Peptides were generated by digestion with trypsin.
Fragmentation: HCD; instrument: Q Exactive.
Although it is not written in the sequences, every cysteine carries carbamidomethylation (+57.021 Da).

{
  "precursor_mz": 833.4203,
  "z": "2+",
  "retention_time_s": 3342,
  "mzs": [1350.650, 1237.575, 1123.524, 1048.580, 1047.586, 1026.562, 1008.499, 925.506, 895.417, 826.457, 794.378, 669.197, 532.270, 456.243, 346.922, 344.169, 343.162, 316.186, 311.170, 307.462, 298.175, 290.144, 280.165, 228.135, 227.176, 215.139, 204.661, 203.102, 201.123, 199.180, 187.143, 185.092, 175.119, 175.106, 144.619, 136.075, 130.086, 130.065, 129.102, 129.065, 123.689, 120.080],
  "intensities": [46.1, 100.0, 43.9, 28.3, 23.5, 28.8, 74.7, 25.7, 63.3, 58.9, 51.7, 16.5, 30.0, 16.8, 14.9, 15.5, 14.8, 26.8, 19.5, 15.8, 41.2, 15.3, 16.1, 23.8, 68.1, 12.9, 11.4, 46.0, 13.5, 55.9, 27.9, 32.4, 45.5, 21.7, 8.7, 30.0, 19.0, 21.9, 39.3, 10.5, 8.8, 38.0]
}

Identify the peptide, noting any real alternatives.
TTILNDLTFDIEDR (99%)

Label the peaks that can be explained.
120.080 is imm. F | 175.106 is a2 | 175.119 is y1 | 185.092 is b2-H2O | 187.143 is int TI-CO | 199.180 is int IL-CO | 203.102 is b2 | 215.139 is int TI | 227.176 is int IL | 228.135 is int LN | 290.144 is y2 | 298.175 is b3-H2O | 316.186 is b3 | 343.162 is int LND | 456.243 is int ILND | 532.270 is y4 | 895.417 is y7 | 1008.499 is y8 | 1123.524 is y9 | 1237.575 is y10 | 1350.650 is y11

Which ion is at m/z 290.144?
The ion at m/z 290.144 is y2, corresponding to the last 2 residues (DR), charge 1+.

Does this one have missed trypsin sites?
None were missed.

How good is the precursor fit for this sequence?
Calculated m/z 833.4201 implies an error of +0.2 ppm.

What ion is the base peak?
Peak m/z 1237.575 -> y10: the last 10 residues (NDLTFDIEDR), charge 1+.